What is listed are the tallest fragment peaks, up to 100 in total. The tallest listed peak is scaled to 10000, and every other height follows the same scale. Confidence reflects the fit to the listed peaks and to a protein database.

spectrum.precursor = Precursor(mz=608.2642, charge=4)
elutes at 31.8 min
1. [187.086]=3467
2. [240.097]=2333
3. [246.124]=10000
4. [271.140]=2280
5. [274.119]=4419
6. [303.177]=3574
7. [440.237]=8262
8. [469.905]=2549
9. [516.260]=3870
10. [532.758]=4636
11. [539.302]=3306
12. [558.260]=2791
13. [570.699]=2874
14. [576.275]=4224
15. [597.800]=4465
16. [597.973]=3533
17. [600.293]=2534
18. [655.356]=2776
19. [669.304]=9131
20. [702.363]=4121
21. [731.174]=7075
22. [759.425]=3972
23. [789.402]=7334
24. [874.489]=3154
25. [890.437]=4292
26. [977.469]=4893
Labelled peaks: 246.124 a2; 669.304 y12++; 440.237 y3; 789.402 y6; 977.469 y8; 532.758 y9++; 274.119 b2; 890.437 y7; 576.275 y10++; 702.363 y5; 516.260 b3; 303.177 y2; 539.302 y4
Leading candidate: SWK[+114.0429]SSC[+57.0215]NEGESSSTSYVHQR
Posterior probability: 99%
Mods: a diglycine remnant of ubiquitin on K3 and carbamidomethylation on C6
Elemental formula: C98H148N32O39S
Share of listed intensity explained: 62%
Bond coverage: 12 of 19
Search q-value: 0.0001
Organism: Mus musculus

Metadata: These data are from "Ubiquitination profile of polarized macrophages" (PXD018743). Organism: Mus musculus. Peptides were produced with trypsin as the protease. How were the spectra acquired? On Q Exactive, using HCD.